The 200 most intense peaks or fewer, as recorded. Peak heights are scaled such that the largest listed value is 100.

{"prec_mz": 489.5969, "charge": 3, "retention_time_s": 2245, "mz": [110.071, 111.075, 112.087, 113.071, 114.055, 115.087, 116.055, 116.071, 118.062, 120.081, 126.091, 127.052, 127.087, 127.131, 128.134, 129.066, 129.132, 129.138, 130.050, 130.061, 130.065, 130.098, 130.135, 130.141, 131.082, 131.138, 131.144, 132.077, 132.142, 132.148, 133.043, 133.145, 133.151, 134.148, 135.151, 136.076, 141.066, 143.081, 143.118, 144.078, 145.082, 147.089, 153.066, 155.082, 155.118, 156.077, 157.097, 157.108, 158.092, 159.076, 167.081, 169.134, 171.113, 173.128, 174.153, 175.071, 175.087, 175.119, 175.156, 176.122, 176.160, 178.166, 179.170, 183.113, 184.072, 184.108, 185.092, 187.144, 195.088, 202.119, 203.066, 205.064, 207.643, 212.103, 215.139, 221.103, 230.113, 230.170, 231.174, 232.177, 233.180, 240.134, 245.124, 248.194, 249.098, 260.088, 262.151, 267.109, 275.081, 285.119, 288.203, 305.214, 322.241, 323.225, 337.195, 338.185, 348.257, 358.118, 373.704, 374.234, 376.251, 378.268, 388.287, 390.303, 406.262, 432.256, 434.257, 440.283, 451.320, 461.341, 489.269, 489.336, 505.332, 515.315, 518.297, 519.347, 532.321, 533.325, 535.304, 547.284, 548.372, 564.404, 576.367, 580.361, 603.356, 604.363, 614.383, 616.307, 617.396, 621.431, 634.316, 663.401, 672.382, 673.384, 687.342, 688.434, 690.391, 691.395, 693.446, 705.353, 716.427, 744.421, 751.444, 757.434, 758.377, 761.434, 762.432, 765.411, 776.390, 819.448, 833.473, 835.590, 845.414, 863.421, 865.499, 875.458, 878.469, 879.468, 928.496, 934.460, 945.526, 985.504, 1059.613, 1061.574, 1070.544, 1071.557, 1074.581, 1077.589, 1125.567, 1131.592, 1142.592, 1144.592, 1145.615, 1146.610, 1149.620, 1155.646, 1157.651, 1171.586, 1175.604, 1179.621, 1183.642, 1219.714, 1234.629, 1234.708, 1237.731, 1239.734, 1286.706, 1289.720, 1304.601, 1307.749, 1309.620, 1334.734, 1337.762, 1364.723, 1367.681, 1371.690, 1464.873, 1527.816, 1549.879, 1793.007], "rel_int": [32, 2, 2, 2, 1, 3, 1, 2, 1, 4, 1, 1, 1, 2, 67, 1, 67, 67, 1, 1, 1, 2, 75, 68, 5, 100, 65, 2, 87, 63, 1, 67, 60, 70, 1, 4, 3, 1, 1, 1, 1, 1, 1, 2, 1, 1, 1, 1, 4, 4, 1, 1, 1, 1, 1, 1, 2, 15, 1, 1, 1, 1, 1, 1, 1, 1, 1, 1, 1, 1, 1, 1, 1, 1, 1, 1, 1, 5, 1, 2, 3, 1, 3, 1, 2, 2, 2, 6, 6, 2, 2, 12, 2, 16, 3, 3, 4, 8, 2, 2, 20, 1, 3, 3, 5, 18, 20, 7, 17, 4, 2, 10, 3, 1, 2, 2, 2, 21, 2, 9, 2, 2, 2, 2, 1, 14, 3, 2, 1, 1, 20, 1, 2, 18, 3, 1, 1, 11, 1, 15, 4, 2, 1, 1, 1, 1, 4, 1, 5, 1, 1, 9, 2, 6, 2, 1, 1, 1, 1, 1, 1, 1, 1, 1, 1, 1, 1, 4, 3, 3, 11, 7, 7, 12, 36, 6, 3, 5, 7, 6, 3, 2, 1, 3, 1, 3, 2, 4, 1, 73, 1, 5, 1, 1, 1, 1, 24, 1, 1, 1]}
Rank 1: (tmtpro)-EVASAASDGLSR
Posterior probability: 99%
PTMs: a TMTpro tag on the N-terminus
Molecular formula: C54[13C]7H104N16[15N]2O23
Intensity explained: 67%
Backbone bonds with an ion: 10 of 11
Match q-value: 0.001
Observed mass: 1465.769 Da
Order not fixed by the main ion series: G9-L10
Peak annotations: 112.09 -> R-NH3 immonium; 127.13 -> reporter ion; 128.13 -> reporter ion; 129.13 -> reporter ion; 129.14 -> reporter ion; 130.14 -> reporter ion; 130.14 -> reporter ion; 131.14 -> reporter ion; 131.14 -> reporter ion; 132.14 -> reporter ion; 132.15 -> reporter ion; 133.15 -> reporter ion; 133.15 -> reporter ion; 134.15 -> reporter ion; 135.15 -> reporter ion; 157.11 -> y1-H2O; 158.09 -> y1-NH3; 175.12 -> y1; 176.12 -> y1 M+1; 212.10 -> internal ASA-H2O; 230.11 -> internal ASA; 245.12 -> y2-NH3; 260.09 -> internal SDG; 262.15 -> y2; 305.21 -> tag ion; 406.26 -> a1; 432.26 -> y4; 434.26 -> b1; 505.33 -> a2; 515.32 -> b2-H2O; 533.33 -> b2; 547.28 -> y5; 576.37 -> a3; 604.36 -> b3; 616.31 -> y6-H2O; 634.32 -> y6; 663.40 -> a4; 673.38 -> b4-H2O; 687.34 -> y7-H2O; 691.40 -> b4; 705.35 -> y7; 744.42 -> b5-H2O; 758.38 -> y8-H2O; 762.43 -> b5; 776.39 -> y8; 833.47 -> b6; 845.41 -> y9-H2O; 863.42 -> y9; 934.46 -> y10

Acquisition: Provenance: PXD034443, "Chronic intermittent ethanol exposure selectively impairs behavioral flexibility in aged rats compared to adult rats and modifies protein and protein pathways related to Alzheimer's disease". The sample was prepared from Rattus norvegicus. Recorded for this sample: material: hippocampus; time: aged (70 weeks old at start); tmt mix: ethanol gavage and water gavage rats; fraction: 13. The digesting enzyme was trypsin. Measurements were performed with Q Exactive HF as the instrument.